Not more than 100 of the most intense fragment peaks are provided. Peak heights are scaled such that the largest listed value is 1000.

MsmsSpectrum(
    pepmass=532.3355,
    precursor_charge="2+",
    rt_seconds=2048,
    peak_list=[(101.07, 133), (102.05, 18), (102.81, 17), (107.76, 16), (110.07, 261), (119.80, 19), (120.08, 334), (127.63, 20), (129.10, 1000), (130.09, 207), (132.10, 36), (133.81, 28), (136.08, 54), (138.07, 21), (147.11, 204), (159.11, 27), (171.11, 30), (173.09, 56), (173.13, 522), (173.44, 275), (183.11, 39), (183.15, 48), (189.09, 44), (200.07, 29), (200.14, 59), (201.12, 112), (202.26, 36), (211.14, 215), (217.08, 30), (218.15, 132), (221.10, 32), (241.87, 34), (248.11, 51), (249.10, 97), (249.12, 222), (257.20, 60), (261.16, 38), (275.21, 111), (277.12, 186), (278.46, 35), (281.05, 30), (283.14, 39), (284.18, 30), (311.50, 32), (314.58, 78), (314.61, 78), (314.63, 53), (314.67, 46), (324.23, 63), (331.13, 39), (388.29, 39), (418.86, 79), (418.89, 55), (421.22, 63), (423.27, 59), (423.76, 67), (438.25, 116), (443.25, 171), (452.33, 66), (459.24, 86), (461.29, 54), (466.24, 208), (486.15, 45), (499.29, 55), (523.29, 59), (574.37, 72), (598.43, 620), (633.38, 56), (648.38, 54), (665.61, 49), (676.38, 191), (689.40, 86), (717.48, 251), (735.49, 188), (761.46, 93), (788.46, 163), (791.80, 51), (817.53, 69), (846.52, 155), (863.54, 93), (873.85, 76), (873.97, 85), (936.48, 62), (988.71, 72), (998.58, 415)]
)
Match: SIQHPLIKK
Estimated confidence: 99%
Mods: none
Elemental formula: C49H86N14O12
Mass error: +1.4 ppm
Matched intensity: 48%
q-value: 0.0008
Organism: Homo sapiens
Observed mass: 1062.656 Da
Residues the ladder does not order: S1-I2, P5-L6
Ion assignments: immonium Q at 101.07; immonium H at 110.07; y1-18 at 129.10; y1-17 at 130.09; y1 at 147.11; a2 at 173.13; b2-18 at 183.11; b2 at 201.12; y2-18 at 257.20; y2 at 275.21; internal PLI at 324.23; y3 at 388.29; y7-17^2 at 423.76; a4 at 438.25; internal PLIK at 452.33; internal HPLI at 461.29; b4 at 466.24; y5 at 598.43; a6 at 648.38; b6 at 676.38; y6 at 735.49; y7-17 at 846.52; y7 at 863.54

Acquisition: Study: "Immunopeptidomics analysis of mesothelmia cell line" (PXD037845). Sampled organism(s): Homo sapiens. A protease was not used on the sample before the peptides were measured. For these measurements the instrument was Orbitrap Fusion.